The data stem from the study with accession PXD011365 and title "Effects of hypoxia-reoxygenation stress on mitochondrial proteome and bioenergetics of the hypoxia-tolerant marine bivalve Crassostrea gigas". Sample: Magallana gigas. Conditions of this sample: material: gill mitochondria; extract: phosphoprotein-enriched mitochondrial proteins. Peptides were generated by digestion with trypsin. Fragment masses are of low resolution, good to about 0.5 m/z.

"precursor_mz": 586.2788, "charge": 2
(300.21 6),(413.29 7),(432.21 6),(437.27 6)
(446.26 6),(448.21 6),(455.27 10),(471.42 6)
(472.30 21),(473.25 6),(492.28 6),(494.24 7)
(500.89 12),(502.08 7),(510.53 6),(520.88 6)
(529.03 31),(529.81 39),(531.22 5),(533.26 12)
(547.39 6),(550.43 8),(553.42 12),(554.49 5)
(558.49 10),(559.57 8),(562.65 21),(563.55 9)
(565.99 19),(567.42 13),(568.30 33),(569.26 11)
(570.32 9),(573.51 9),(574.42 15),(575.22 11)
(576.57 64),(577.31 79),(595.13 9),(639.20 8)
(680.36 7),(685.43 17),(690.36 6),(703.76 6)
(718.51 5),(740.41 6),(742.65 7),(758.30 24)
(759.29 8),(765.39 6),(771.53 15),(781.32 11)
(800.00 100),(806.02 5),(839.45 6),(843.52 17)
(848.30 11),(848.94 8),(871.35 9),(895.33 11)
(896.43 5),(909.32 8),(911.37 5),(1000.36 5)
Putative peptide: AVEIYTDM[Oxidation]GR at M+1
Match probability: 0.75
Observed mass: 1170.543 Da (M+1 peak)
Ion assignments: 576.57: precursor-H2O 2+, 758.30: y6, 500.89: y8 2+, 595.13: y5, 871.35: y7, 759.29: y6 iso1, 550.43: y9 2+, 494.24: y4, 413.29: b4, 300.21: b3, 740.41: y6-H2O, 911.37: a8, 1000.36: y8